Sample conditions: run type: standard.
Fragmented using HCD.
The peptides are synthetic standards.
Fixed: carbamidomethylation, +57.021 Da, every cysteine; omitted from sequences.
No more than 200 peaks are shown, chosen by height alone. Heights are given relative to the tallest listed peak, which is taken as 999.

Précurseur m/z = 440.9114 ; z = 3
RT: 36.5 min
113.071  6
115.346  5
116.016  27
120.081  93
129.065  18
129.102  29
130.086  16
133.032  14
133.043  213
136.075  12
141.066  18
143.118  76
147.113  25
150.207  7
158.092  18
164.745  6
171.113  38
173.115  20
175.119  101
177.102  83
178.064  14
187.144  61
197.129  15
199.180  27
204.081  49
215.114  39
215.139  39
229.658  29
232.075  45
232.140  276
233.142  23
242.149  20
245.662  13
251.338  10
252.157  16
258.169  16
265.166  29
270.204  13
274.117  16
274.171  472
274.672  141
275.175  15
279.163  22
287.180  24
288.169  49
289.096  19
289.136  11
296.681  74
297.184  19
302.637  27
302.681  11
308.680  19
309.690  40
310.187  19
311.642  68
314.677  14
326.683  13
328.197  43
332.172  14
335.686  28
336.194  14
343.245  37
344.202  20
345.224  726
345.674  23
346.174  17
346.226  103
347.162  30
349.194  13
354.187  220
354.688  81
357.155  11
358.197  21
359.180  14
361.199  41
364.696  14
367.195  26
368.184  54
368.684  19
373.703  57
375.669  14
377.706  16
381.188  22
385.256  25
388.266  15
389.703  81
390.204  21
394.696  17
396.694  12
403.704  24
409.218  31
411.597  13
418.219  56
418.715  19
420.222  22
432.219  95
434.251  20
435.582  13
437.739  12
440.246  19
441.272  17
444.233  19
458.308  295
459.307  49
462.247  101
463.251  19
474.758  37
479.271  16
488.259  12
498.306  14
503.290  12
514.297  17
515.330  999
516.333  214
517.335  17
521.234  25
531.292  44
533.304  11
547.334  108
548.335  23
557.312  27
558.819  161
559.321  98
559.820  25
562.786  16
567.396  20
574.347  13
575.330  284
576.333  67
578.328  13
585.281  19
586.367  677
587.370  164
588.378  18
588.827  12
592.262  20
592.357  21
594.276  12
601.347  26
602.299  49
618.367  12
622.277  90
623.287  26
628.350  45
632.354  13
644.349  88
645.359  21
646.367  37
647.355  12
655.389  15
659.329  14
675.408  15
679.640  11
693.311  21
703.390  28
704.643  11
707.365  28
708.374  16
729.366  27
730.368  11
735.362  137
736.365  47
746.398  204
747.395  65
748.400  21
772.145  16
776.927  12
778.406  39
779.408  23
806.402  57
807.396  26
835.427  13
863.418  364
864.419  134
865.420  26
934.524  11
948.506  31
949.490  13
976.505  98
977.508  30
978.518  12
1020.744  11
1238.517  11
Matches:
- GFRTICAGLLGR, probability 99%
Chemical formula: C57H97N19O15S | Calculated monoisotopic mass: 1319.7132 Da | Precursor error: -0.6 ppm | Order taken from the database: none
Peak identities: [(120.081, "immonium F"), (129.065, "internal AG"), (133.043, "immonium C(cam)"), (143.118, "internal GL-CO"), (158.092, "y(1)-NH3"), (171.113, "internal GL"), (173.115, "y(3)++"), (175.119, "y(1)"), (177.102, "a(2)"), (187.144, "internal TI-CO"), (197.129, "internal TI-H2O"), (204.081, "internal CA-CO"), (215.114, "y(2)-NH3"), (215.139, "internal TI"), (229.658, "y(4)++"), (232.075, "internal CA"), (232.140, "y(2)"), (233.142, "y(2) 13C"), (242.149, "internal AGL"), (258.169, "y(5)++"), (279.163, "b(5)-H2O++"), (288.169, "b(5)++"), (289.096, "internal CAG"), (328.197, "y(3)-NH3"), (345.224, "y(3)"), (346.226, "y(3) 13C"), (359.180, "b(6)-H2O++"), (361.199, "b(3)"), (368.184, "b(6)++"), (368.684, "b(6)++ 13C"), (373.703, "y(7)++"), (394.696, "b(7)-H2O++"), (403.704, "b(7)++"), (434.251, "a(4)"), (444.233, "b(4)-H2O"), (458.308, "y(4)"), (462.247, "b(4)"), (463.251, "b(4) 13C"), (498.306, "y(5)-NH3"), (515.330, "y(5)"), (516.333, "y(5) 13C"), (517.335, "y(5) 13C2"), (547.334, "a(5)"), (548.335, "a(5) 13C"), (558.819, "y(10)++"), (559.321, "y(10)++ 13C"), (559.820, "y(10)++ 13C2"), (575.330, "b(5)"), (576.333, "b(5) 13C"), (586.367, "y(6)"), (587.370, "y(6) 13C"), (588.378, "y(6) 13C2"), (632.354, "y(11)++"), (707.365, "a(6)"), (708.374, "a(6) 13C"), (729.366, "y(7)-NH3"), (730.368, "y(7)-NH3 13C"), (735.362, "b(6)"), (736.365, "b(6) 13C"), (746.398, "y(7)"), (747.395, "y(7) 13C"), (748.400, "y(7) 13C2"), (778.406, "a(7)"), (779.408, "a(7) 13C"), (806.402, "b(7)"), (835.427, "a(8)"), (863.418, "b(8)"), (864.419, "b(8) 13C"), (865.420, "b(8) 13C2"), (948.506, "a(9)"), (976.505, "b(9)"), (977.508, "b(9) 13C"), (978.518, "b(9) 13C2")]